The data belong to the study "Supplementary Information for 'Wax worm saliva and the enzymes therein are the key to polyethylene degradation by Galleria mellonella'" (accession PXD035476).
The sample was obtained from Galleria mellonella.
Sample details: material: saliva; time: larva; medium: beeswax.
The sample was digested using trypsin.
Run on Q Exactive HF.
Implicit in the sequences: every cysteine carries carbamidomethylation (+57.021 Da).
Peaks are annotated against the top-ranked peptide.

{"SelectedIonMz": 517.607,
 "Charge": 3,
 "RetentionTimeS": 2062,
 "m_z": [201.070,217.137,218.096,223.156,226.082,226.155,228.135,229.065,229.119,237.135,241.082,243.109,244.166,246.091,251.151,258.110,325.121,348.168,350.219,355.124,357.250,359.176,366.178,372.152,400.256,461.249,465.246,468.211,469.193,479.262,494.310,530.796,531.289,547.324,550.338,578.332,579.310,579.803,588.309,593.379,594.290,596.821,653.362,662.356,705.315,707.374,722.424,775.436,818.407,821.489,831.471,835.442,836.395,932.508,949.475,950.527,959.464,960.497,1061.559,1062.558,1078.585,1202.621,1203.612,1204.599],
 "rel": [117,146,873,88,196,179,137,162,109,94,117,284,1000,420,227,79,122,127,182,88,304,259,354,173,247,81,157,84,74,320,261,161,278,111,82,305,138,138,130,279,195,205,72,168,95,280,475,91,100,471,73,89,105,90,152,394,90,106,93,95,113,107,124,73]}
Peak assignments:
218.096: a2
223.156: HL-CO internal
226.155: y2-H2O
228.135: IN internal
229.065: b2-NH3
229.119: EV internal
237.135: VH internal
243.109: NQ internal
244.166: y2
246.091: b2
251.151: HL internal
258.110: QE internal
348.168: EVH-H2O internal
350.219: VHL internal
357.250: y3
359.176: b3
366.178: EVH internal
372.152: NQE internal
465.246: VEVH internal
479.262: EVHL internal
494.310: y4
530.796: y9-H2O++
531.289: y9-NH3++
588.309: y10-NH3++
593.379: y5
596.821: y10++
653.362: y11++
722.424: y6
821.489: y7
950.527: y8
1061.559: y9-NH3
1062.558: y9-NH3 isotope
1078.585: y9
Candidate: NMINQEVEVHLPK - high
Modifications: none | Cleavages seen: 10 of 12 | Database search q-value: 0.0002 | Measured neutral mass: 1549.799 Da